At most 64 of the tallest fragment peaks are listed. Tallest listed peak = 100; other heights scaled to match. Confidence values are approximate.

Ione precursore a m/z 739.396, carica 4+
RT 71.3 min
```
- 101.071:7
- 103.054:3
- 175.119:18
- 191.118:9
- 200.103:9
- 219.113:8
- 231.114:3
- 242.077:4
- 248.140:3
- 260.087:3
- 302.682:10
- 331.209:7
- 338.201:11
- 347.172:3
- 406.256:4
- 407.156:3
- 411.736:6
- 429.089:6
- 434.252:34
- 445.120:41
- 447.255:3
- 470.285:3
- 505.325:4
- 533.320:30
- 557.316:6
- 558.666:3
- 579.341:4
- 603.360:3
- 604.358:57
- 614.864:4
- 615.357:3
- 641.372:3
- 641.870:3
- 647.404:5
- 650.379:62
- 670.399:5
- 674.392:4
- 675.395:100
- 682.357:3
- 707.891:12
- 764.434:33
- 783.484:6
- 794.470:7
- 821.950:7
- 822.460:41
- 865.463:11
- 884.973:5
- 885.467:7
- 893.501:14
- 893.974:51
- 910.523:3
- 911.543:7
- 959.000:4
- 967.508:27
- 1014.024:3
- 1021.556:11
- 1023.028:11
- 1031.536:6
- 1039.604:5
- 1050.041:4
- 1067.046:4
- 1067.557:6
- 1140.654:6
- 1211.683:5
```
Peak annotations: b4 = 675.395, y12^2 = 650.379, b3 = 604.358, y17^2 = 893.974, b5 = 822.460, b1 = 434.252, y14^2 = 764.434, b2 = 533.320, y18^2 = 967.508, y1 = 175.119, b6 = 893.501, y13^2 = 707.891, y19-NH3^2 = 1023.028, b7 = 1021.556, y16^2 = 865.463, internal AF-CO = 191.118, internal AQ = 200.103, internal AF = 219.113, y15^2 = 821.950, a5 = 794.470, y17-NH3^2 = 885.467, y8-NH3 = 911.543, imm. Q = 101.071, y3 = 331.209, y10-NH3 = 1140.654, y20^2 M+1 = 1067.557, y5-NH3 = 557.316, y7-NH3 = 783.484, y19^2 = 1031.536, y6-NH3 = 670.399, y9-NH3 = 1039.604, a4 = 647.404, y11-NH3 = 1211.683, y17-H2O^2 = 884.973, y10^2 = 579.341, y20^2 = 1067.046, y11^2 = 614.864, a2 = 505.325, internal GSD-H2O = 242.077, y18-NH3^2 = 959.000, a1 = 406.256, y12-NH3^2 = 641.870, internal FGSD = 407.156, y11^2 M+1 = 615.357, internal FAQ = 347.172, y12-H2O^2 = 641.372, y4-NH3 = 470.285, internal GSD = 260.087
Putative peptide: [iTRAQ8plex]-EVAAFAQFGSDLDAATQQLLSRGVR - 99%
Calculated monoisotopic mass: 2953.5564 Da; Observed mass: 2953.555 Da

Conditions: Material from Rattus rattus was analysed. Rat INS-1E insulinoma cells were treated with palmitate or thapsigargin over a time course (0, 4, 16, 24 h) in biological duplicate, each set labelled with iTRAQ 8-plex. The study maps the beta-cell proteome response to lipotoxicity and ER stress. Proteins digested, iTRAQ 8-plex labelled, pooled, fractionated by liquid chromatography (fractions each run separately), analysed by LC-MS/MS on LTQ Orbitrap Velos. The sample: material: INS-1E insulinoma cells; strain: INS-1E. Protease for the digest: trypsin. Tandem mass spectra were obtained on LTQ Orbitrap Velos by means of HCD fragmentation.